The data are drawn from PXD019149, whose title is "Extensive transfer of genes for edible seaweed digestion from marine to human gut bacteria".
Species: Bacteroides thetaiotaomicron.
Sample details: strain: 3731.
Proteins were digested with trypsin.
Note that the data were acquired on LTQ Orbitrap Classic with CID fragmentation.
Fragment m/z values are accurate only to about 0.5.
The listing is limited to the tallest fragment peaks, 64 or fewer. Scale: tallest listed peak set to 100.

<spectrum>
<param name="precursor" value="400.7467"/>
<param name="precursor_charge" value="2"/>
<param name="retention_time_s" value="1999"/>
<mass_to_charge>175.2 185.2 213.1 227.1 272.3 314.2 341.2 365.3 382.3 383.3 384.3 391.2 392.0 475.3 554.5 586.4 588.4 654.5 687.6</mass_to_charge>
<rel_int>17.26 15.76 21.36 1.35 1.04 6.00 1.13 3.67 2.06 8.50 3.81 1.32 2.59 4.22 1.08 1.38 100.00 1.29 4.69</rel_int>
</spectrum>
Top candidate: IVLNVDK
Certainty: very high, 99%
Modifications: none; Molecular formula: C36H65N9O11; Error: -1.9 ppm; Bond coverage: 4 of 6; Precursor neutral mass: 799.479 Da; Order not fixed by the main ion series: N4-D6
Identified fragments: 185.2: a2; 213.1: b2; 392.0: p-H2O^2; 475.3: y4; 588.4: y5; 654.5: b6; 687.6: y6